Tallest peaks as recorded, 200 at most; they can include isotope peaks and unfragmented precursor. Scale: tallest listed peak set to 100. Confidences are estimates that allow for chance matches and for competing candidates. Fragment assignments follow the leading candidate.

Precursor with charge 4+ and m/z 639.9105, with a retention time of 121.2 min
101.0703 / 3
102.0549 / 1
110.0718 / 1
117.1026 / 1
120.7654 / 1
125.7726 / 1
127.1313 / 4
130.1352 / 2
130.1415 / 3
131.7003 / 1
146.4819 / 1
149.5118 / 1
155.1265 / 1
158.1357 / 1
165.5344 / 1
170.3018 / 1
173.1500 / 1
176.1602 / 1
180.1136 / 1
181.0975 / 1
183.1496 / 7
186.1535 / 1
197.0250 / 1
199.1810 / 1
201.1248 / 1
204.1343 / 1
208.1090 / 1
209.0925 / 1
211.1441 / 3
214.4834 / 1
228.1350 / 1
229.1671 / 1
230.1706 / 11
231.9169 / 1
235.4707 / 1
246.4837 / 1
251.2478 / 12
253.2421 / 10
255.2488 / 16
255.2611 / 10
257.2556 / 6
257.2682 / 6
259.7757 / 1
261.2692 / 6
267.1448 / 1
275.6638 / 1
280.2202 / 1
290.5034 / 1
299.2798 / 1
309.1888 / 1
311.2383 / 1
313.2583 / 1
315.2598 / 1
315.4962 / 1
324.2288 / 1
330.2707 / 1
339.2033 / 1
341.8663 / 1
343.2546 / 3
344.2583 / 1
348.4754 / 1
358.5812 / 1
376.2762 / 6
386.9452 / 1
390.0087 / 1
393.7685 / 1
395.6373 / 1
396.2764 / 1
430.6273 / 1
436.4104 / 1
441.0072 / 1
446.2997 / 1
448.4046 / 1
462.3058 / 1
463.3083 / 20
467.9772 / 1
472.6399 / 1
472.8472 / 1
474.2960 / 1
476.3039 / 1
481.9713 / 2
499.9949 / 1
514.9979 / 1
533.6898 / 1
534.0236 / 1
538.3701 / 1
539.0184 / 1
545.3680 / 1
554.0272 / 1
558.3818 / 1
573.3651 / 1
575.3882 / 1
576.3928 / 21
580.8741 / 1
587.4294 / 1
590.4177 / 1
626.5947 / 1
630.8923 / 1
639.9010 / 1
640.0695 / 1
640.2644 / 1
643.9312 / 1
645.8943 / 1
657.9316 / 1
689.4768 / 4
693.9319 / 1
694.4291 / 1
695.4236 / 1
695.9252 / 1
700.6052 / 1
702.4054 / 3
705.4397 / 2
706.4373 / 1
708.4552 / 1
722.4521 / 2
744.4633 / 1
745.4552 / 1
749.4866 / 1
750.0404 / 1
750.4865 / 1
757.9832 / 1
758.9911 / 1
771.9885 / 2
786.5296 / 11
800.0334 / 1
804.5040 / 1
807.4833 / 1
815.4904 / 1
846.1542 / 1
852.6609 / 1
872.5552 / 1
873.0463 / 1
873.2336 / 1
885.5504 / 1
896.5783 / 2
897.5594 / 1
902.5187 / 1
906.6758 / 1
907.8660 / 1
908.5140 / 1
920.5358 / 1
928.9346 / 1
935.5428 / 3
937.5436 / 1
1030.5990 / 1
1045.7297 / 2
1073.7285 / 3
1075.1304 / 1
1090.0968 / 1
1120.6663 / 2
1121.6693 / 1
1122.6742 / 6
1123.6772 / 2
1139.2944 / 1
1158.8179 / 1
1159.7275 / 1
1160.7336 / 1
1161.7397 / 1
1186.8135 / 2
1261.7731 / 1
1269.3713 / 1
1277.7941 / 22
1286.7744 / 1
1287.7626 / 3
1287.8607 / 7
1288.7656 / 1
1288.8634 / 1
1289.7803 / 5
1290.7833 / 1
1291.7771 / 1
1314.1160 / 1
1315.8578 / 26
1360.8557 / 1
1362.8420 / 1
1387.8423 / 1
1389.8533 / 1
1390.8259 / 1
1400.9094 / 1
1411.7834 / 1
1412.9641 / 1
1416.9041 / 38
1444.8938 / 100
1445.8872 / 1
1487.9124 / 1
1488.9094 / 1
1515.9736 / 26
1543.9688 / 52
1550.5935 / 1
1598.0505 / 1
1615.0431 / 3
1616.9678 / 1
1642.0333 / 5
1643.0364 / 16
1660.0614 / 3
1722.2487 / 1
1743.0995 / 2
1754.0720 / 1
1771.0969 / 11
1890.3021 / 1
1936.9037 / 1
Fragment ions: 101.0703 = imm. Q | 102.0549 = imm. E | 127.1313 = tag reporter | 130.1352 = tag reporter | 130.1415 = tag reporter | 183.1496 = int(PI-CO) | 201.1248 = int(IS) | 211.1441 = int(PI) | 228.1350 = int(VQ) | 230.1706 = tag ion | 324.2288 = int(PII) | 339.2033 = int(QPI) | 358.5812 = b3+++ | 376.2762 = y1+ | 393.7685 = y5++ | 396.2764 = b4+++ | 463.3083 = y2+ | 472.8472 = b2++ | 558.3818 = y3-H2O+ | 576.3928 = y3+ | 587.4294 = b1+ | 689.4768 = y4+ | 786.5296 = y5+ | 896.5783 = y6-H2O+ | 897.5594 = y6-NH3+ | 1045.7297 = a3+ | 1073.7285 = b3+ | 1158.8179 = a4+ | 1186.8135 = b4+ | 1287.8607 = a5+ | 1288.8634 = a5+ iso1 | 1315.8578 = b5+ | 1416.9041 = a6+ | 1444.8938 = b6+ | 1445.8872 = b6+ iso1 | 1515.9736 = a7+ | 1543.9688 = b7+ | 1615.0431 = a8+ | 1643.0364 = b8+ | 1743.0995 = a9+ | 1754.0720 = b9-NH3+ | 1771.0969 = b9+
Peptide call: [+229.1629]-K[+229.1629]K[+229.1629]ELEEVVQPIISK[+229.1629] (very high)
Mods: a TMT 6/10/11-plex tag on the N-terminus, a TMT 6/10/11-plex tag on K1, a TMT 6/10/11-plex tag on K2 and a TMT 6/10/11-plex tag on K14; Calculated monoisotopic mass: 2555.6074 Da; Error: +2.2 ppm; Bond coverage: 13 of 13; Precursor neutral mass: 2555.613 Da; Residues whose order the peaks leave open: none

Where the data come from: The sample derives from Cyprinodon variegatus. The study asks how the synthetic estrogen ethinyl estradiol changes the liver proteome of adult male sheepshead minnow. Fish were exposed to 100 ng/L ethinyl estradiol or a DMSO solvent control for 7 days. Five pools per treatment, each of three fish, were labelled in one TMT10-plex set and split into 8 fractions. The sample: run type: fraction series; material: liver; sex: male; TMT mix: 5 ethinyl estradiol 100 ng/L pools and 5 solvent control (DMSO) pools; time: 7 days exposure. Digestion of the proteins employed trypsin. The instrument in this experiment was LTQ Orbitrap Elite.